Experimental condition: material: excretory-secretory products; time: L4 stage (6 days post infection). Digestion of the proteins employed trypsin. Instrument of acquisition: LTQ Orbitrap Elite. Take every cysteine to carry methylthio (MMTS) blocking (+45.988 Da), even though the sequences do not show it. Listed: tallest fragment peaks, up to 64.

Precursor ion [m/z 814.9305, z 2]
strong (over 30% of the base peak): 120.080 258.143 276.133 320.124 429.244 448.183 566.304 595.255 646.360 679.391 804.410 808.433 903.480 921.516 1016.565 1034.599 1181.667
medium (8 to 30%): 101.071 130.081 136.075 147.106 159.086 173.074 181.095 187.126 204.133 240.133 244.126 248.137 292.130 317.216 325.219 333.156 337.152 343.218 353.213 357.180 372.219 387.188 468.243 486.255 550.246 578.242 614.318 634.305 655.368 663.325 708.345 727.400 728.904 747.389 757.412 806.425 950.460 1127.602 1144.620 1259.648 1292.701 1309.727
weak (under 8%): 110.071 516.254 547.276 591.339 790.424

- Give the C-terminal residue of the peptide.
  Lysine, K.

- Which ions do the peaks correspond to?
  - imm(Q), 101.071
- imm(H), 110.071
- imm(F), 120.080
- int FQ-CO, 248.137
- y2-NH3, 258.143
- int FQ, 276.133
- a3, 292.130
- b3, 320.124
- int GFQ, 333.156
- y3, 372.219
- y4, 429.244
- b4, 448.183
- y5, 566.304
- y10^2+, 591.339
- b5, 595.255
- y11-H2O^2+, 646.360
- y11^2+, 655.368
- y6, 679.391
- y12^2+, 728.904
- y13^2+, 757.412
- y7-H2O, 790.424
- y7, 808.433
- y8, 921.516
- b8, 950.460
- y9, 1034.599
- y10, 1181.667
- y11-NH3, 1292.701
- y11, 1309.727

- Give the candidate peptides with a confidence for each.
  1) DGFQFLLEIHGPQK	90%

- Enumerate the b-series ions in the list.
  b3, b4, b5 and b8.